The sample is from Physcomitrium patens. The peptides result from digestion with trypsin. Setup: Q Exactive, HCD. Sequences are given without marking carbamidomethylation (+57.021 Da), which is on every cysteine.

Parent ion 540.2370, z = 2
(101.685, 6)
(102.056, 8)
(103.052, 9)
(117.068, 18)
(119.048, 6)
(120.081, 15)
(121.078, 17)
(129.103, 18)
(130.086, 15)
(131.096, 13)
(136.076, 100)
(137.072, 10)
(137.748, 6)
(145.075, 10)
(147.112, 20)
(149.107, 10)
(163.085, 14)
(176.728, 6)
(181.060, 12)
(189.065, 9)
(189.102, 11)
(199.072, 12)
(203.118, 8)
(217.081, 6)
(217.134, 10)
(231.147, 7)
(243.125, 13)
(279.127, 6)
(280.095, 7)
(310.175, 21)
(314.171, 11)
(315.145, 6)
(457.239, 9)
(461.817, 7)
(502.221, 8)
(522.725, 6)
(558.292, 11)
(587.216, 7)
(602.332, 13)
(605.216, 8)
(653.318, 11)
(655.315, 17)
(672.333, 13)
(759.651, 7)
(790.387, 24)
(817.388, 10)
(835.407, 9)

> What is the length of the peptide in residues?
8 amino acid residues.

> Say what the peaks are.
147.112 is y1 +K, 310.175 is y2 +Y, 457.239 is y3 +F, 558.292 is y4 +T, 672.333 is y5 +N, 129.103 is y1-H2O, 130.086 is y1-NH3, 817.388 is y6-H2O, 605.216 is b5-H2O, 102.056 is a1, 217.081 is a2, 120.081 is imm(F), 136.076 is imm(Y)

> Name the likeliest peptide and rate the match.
{"EDYNTFYK": "99%"}